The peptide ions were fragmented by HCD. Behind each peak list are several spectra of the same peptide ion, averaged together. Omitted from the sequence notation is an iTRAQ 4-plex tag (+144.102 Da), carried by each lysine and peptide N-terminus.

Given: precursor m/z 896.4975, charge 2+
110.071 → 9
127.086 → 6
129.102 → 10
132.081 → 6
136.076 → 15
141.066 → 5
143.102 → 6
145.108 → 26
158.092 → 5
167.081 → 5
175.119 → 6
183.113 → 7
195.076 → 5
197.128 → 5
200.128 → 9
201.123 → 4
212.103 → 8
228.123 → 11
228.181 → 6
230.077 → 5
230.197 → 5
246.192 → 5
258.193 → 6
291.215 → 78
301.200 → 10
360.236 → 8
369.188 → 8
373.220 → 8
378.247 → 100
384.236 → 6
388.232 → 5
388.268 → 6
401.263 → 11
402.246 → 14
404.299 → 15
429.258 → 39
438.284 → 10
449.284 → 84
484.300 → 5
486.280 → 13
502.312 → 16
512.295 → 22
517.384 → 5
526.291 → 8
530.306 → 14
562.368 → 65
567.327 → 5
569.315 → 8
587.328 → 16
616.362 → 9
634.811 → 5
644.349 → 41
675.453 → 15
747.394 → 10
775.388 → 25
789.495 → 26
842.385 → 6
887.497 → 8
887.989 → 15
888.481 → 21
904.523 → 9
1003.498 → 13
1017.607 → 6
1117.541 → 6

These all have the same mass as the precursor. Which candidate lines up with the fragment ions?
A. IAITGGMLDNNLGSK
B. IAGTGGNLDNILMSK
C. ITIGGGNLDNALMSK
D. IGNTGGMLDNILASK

Best fit: D

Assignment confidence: 99%
Assignments:
- y_1, 291.22
- y_2, 378.25
- y_3, 449.28
- y_4, 562.37
- y_5, 675.45
- y_6, 789.50
- y_7, 904.52
- y_8, 1017.61
- b_1, 258.19
- b_3, 429.26
- b_4, 530.31
- b_5, 587.33
- b_6, 644.35
- b_7, 775.39
- b_8, 888.48
- b_9, 1003.50
- b_10, 1117.54
- y_2-H2O, 360.24
- b_4-H2O, 512.30
- b_5-H2O, 569.32
- a_1, 230.20
- a_3, 401.26
- a_4, 502.31
- a_6, 616.36
- a_7, 747.39
- prec-H2O^2, 887.50
- prec-NH3^2, 887.99
- internal-DN, 230.08
- cleaved tag, 145.11